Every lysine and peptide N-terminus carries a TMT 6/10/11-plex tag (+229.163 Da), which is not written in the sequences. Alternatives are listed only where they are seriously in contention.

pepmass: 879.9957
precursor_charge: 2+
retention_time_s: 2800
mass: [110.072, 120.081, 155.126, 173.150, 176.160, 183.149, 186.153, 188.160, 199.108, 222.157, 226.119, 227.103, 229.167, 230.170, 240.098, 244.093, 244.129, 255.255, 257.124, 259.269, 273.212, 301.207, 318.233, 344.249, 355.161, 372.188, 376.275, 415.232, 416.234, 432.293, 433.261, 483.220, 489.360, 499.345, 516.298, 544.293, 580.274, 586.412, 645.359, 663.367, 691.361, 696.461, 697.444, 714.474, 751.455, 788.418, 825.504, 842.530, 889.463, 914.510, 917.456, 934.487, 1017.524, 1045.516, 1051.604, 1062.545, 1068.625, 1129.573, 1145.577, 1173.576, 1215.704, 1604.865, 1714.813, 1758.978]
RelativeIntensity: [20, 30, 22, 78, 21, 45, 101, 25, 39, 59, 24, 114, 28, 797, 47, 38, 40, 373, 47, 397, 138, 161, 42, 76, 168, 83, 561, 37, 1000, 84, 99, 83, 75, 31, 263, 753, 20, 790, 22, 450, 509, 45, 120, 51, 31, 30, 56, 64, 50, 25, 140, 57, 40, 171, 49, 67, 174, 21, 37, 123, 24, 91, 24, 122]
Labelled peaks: y1 +K at 376.28 | y2 +I at 489.36 | y3 +P at 586.41 | y4 +Q at 714.47 | y5 +Q at 842.53 | y7 +PE at 1068.63 | y8 +F at 1215.70 | b1 +A at 301.21 | b2 +D at 416.23 | b3 +Q at 544.29 | b4 +F at 691.36 | b5 +P at 788.42 | b6 +E at 917.46 | b7 +Q at 1045.52 | b8 +Q at 1173.58 | y4-H2O at 696.46 | y4-NH3 at 697.44 | y5-NH3 at 825.50 | y7-NH3 at 1051.60 | a1 at 273.21 | a3 at 516.30 | a4 at 663.37 | a6 at 889.46 | a7 at 1017.52 | a8 at 1145.58 | p at 1758.98 | internal-PE-CO at 199.11 | internal-QP at 226.12 | internal-PE at 227.10 | internal-DQ at 244.09 | internal-QQ at 257.12 | internal-PEQ at 355.16 | internal-PEQQ at 483.22 | internal-PEQQP at 580.27 | imm. F at 120.08 | whole tag at 230.17
Call: ADQFPEQQPIK
Confidence in the match: high
Alternatives: n/a
Elemental formula: C74[13C]8H129N17[15N]2O23 | Calculated mass: 1757.9718 Da | Precursor error: +2.9 ppm | Explained intensity: 78% | Taxon: Pisum sativum | Precursor neutral mass: 1757.977 Da

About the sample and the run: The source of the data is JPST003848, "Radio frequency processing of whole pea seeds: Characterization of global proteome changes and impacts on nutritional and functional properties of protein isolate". In terms of species, the sample is from Lathyrus oleraceus subsp. oleraceus. Experimental condition: material: seed protein isolate. Peptides were produced with trypsin as the protease. Instrument = Q Exactive.